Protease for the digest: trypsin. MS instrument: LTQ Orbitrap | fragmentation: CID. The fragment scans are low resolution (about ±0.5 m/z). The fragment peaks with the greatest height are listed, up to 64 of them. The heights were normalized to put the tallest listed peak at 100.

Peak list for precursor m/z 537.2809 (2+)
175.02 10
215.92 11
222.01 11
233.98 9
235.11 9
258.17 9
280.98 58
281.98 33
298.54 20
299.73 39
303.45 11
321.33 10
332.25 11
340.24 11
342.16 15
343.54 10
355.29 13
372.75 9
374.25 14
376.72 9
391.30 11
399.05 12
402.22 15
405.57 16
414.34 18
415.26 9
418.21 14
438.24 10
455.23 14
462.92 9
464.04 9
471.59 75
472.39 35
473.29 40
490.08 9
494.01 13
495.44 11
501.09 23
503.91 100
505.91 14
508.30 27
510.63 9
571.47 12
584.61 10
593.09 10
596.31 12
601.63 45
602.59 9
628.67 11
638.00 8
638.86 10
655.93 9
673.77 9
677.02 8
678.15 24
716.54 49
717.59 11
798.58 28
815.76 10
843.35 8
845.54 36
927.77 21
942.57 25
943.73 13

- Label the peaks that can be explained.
  * 175.02 = y1
* 303.45 = y2
* 340.24 = b3-H2O
* 374.25 = y3
* 455.23 = b4-H2O
* 473.29 = y4 or b4
* 601.63 = y5
* 602.59 = y5 M+1
* 716.54 = y6
* 717.59 = y6 M+1
* 845.54 = y7
* 942.57 = y8
* 943.73 = y8 M+1

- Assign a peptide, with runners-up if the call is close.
  1. MPEDQVAKR | 0.90

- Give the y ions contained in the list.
  y1, y2, y3, y5, y6, y7 and y8.

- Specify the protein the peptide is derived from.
  Neurofascin (NFASC, A0A3Q1MFX0), residues 622 to 630.

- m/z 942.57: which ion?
  Ion: y8. m/z: 942.57. Corresponds to the last 8 residues (PEDQVAKR), charge 1+.

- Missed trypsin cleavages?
  Missed cleavages: 1; C-terminal to K8.